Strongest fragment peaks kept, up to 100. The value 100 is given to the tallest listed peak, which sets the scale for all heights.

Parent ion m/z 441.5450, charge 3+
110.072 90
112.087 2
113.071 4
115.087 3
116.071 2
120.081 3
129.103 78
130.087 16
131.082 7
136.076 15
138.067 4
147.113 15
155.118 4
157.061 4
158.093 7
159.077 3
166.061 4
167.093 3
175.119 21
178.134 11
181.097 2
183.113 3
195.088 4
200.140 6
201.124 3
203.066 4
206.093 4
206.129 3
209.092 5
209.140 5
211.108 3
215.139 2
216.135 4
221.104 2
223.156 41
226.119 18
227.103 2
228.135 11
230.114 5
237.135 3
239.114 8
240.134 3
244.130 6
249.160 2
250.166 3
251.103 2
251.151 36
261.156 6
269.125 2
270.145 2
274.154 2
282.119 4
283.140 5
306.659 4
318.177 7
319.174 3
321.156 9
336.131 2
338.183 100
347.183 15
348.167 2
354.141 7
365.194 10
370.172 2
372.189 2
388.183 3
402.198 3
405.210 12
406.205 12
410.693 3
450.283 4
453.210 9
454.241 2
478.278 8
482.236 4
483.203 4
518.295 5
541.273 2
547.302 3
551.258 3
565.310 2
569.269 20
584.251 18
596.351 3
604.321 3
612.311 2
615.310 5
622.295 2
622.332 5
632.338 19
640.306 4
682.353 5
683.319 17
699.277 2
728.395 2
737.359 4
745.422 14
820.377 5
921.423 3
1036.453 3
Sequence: ASKDTHVMDYR (confidence 0.99)
Modified residues: none
Chemical formula: C55H87N17O19S
Calculated mass: 1321.6085 Da
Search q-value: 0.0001
Source protein: Proteasome activator complex subunit 2 (Psme2, P97372)
Location: 178-188
Taxon: Mus musculus
Precursor neutral mass: 1321.613 Da
Residues the ladder does not order: A1-S2
Identified fragments:
110.072 → imm. H
112.087 → imm. R-NH3
131.082 → a2
136.076 → imm. Y
158.093 → y1-NH3
159.077 → b2
175.119 → y1
270.145 → b3-NH3
321.156 → y2-NH3
336.131 → internal DTH-H2O
338.183 → y2
354.141 → internal DTH
402.198 → b4
410.693 → y6++
453.210 → y3
482.236 → internal KDTH
483.203 → internal HVMD
584.251 → y4
612.311 → a6
622.295 → b6-H2O
640.306 → b6
683.319 → y5
820.377 → y6
921.423 → y7
1036.453 → y8
Looks chimeric with: HLNLSGNK/2 at m/z 441.75, with y1 147.113, b2 251.151, y2 261.156, y3 318.177, b3 365.194, y4 405.210, b4 478.278, y5 518.295, b5 565.310, b6 622.332, y6 632.338, y7 745.422

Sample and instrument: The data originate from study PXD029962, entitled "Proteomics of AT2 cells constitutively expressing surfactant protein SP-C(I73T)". The sample analysed here came from Mus musculus. Sample conditions: strain: C57BL/6J; material: isolated lung alveolar type 2 cells; genotype: Sftpc I73T knock-in with Emc3 deletion in AT2 cells (I73T/CreERT;Emc3 flox/flox). Protease used: trypsin. Acquired on Q Exactive HF with HCD.